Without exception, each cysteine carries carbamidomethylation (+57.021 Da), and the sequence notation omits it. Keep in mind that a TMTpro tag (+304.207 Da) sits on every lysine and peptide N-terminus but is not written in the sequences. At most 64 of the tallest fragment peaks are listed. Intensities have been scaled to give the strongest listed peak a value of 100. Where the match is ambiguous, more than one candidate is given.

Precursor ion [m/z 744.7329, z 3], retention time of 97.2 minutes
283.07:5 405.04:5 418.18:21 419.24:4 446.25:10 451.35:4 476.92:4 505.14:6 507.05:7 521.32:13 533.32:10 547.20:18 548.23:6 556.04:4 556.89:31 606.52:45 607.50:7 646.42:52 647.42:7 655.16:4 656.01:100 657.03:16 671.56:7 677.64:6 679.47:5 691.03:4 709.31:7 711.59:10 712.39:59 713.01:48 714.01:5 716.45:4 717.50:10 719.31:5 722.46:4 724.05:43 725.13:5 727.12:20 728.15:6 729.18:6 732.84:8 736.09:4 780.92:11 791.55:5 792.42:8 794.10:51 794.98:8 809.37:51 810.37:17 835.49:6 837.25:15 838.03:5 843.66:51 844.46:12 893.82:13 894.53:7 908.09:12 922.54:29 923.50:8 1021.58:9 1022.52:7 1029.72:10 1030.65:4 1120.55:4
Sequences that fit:
* GSTTATFAAVVLYVENER [0.99]
Modified residues: only the fixed ones
Molecular formula: C93[13C]7H159N23[15N]2O32
Mass error: +0.5 ppm
Backbone bonds with an ion: 11 of 17
Protein: Glucose-6-phosphate 1-dehydrogenase (G6PD, P11413)
Protein's organism: Homo sapiens
Residues whose order the peaks leave open: G1-T4, T6-A8, N16-E17
Annotation: 418.18 y3, 419.24 y3 iso1, 521.32 b8^2+, 533.32 b3-17, 547.20 y4, 548.23 y4 iso1, 556.89 b9^2+, 606.52 b10^2+, 646.42 y5, 647.42 y5 iso1, 656.01 b11^2+, 712.39 b12^2+, 722.46 b5, 791.55 y14^2+, 792.42 y6-17, 794.10 b13^2+, 809.37 y6, 810.37 y6 iso1, 843.66 b14^2+, 908.09 b15^2+, 922.54 y7, 923.50 y7 iso1, 1021.58 y8, 1022.52 y8 iso1, 1029.72 b17^2+, 1120.55 y9

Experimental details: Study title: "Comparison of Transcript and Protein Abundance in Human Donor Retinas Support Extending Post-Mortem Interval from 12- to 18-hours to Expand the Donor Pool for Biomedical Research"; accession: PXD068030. This one is from Homo sapiens. Sample details: material: retina (macular punch inferior to fovea); mixed in multiplex: post-mortem interval 12 h and 18 h, 7 donors; fraction: high pH fraction 28% acetonitrile. The digest was prepared with trypsin. Mass spectrometer Orbitrap Eclipse, fragmentation CID. Expect fragment mass errors of up to 0.5 m/z.